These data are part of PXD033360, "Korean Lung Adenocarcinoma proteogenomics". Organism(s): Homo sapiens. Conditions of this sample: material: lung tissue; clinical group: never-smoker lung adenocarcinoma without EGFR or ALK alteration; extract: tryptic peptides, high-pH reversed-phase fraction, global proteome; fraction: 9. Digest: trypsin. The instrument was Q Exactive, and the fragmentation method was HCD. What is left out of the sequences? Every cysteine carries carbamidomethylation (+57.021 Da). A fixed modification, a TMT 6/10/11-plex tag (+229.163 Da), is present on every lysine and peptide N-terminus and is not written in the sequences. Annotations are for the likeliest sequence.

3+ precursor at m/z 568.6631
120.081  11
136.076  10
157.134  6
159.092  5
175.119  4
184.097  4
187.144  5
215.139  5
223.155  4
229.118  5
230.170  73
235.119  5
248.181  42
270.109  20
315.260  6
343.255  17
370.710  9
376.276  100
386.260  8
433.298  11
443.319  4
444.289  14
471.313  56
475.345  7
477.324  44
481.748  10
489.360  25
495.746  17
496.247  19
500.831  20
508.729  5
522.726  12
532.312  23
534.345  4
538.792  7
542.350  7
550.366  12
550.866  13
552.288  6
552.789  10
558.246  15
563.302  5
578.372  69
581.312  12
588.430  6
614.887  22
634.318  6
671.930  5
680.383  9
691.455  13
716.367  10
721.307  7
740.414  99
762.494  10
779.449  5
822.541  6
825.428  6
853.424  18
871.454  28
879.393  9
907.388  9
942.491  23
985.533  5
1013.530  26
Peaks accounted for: 187.144 = int IT-CO, 215.139 = int IT, 230.170 = tag ion, 270.109 = int PGD, 315.260 = a1, 343.255 = b1, 376.276 = y1, 443.319 = a2, 471.313 = b2, 477.324 = y2, 578.372 = y3, 691.455 = y4, 740.414 = b5, 762.494 = y5, 871.454 = b6, 942.491 = b7, 985.533 = a8, 1013.530 = b8
Putative peptide: LQPGDMAAITTK
Est. probability: 99%
Modifications: only the fixed ones; Chemical formula: C69[13C]8H132N16[15N]2O22S; Monoisotopic mass: 1702.9693 Da; Precursor mass error: -1.1 ppm; Share of listed intensity explained: 56%; Backbone bonds with an ion: 9 of 11; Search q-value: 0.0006; Protein match: Superkiller complex protein 2 (SKIC2, Q15477); Protein positions: 920-931; Taxon: Homo sapiens; Neutral mass: 1702.967 Da; Stretches of unproven order: P3-D5